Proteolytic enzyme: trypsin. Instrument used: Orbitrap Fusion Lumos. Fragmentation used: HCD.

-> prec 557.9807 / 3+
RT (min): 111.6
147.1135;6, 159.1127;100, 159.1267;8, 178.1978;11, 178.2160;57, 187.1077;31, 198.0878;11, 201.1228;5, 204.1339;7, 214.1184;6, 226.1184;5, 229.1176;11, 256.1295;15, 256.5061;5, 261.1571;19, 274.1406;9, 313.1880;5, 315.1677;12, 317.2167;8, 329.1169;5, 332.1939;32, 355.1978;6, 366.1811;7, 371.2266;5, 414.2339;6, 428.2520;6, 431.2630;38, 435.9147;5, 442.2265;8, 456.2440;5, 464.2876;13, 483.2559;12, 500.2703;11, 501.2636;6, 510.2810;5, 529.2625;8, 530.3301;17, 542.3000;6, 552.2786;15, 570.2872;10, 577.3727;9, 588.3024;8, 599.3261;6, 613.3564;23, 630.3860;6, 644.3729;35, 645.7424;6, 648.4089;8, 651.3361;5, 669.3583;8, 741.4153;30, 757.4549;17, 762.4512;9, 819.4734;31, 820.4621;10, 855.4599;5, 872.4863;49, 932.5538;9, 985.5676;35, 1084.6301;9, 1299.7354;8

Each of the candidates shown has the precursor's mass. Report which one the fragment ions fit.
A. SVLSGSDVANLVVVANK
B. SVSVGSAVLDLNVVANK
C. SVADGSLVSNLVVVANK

The answer is B, SVSVGSAVLDLNVVANK. Matched b and y ion counts: 7 for A, 14 for B and 6 for C.

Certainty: 99%
Assigned peaks: {"159.11": "a2", "872.49": "y8", "431.26": "y4", "985.57": "y9", "644.37": "y6", "332.19": "y3", "187.11": "b2", "261.16": "y2", "530.33": "y5", "757.45": "y7", "256.13": "b3-H2O", "315.17": "y3-NH3", "229.12": "int(LD)", "570.29": "b7-H2O", "274.14": "b3", "1084.63": "y10", "588.30": "b7", "1299.74": "y13", "669.36": "b8-H2O", "214.12": "int(NV)", "355.20": "b4-H2O", "414.23": "y4-NH3", "147.11": "y1", "855.46": "y8-NH3", "456.24": "int(LDLN)", "313.19": "int(NVV)", "201.12": "int(LD-CO)"}
Looks chimeric with: KELELQIGNALFIGK, 3+, precursor 558.33. Ions: y2 204.13, y3 317.22, y4 464.29, b4 500.27, y5 577.37, b5 613.36, y6 648.41, b6 741.42, y7 762.45, y8 819.47, y9 932.55